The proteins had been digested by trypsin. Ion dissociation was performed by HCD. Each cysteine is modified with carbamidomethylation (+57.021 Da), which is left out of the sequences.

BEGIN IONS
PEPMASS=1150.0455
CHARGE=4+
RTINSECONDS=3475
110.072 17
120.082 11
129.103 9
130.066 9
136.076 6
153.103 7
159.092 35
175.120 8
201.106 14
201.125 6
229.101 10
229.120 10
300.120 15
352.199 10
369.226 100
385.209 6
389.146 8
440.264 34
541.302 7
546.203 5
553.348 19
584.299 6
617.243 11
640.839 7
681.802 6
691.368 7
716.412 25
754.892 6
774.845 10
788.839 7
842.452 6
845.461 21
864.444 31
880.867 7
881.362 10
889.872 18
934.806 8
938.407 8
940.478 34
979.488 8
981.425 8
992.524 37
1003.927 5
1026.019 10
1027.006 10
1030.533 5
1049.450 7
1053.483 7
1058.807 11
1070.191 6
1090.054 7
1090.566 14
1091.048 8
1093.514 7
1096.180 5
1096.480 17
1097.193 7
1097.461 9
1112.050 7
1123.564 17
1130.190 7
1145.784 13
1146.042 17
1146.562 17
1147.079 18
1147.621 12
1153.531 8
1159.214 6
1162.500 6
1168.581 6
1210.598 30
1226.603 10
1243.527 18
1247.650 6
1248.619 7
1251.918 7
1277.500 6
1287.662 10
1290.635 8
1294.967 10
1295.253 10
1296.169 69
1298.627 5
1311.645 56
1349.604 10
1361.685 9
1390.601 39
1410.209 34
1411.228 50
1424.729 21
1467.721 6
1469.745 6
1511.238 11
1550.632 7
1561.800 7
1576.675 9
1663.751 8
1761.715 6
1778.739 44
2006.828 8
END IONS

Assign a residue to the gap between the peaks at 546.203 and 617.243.
The separation is 71.040, consistent with alanine (A) at residue mass 71.037.

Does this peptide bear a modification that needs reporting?
The answer is no.

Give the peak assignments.
y1 at 175.120 | y3 at 369.226 | y4 at 440.264 | y5 at 553.348 | y6 at 716.412 | y7 at 845.461 | y8 at 992.524 | y9 at 1123.564 | y10 at 1210.598 | y11 at 1311.645 | y12 at 1424.729 | y13 at 1561.800 | y18++ at 1026.019 | y19++ at 1090.054 | y22++ at 1247.650 | y23++ at 1296.169 | y23+++ at 864.444 | y24++ at 1361.685 | y25++ at 1410.209 | y25+++ at 940.478 | y26++ at 1467.721 | y27++ at 1511.238 | y32+++ at 1251.918 | b2 at 229.120 | b5 at 546.203 | b6 at 617.243 | b9 at 981.425 | b11 at 1243.527 | b12 at 1390.601 | b13 at 1576.675 | b13++ at 788.839 | b15 at 1778.739 | b15++ at 889.872 | b16++ at 938.407 | b17 at 2006.828 | b17++ at 1003.927 | b29+++ at 1096.180 | y3-NH3 at 352.199 | y23-NH3++ at 1287.662 | b15-NH3 at 1761.715 | b15-H2O++ at 880.867 | b15-NH3++ at 881.362 | a2 at 201.125 | p-NH3++++ at 1145.784 | internal PM-CO at 201.106 | internal PM at 229.101 | internal SDP at 300.120 | internal WSD at 389.146 | internal PSDLK at 541.302 | H immonium at 110.072 | F immonium at 120.082 | Y immonium at 136.076 | W immonium at 159.092 | p-NH3++++ iso1 at 1146.042

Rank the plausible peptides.
IDSDDALNHDFFWSDPMPSDLKGMLSTHLTSMFEYLAPPR (0.90)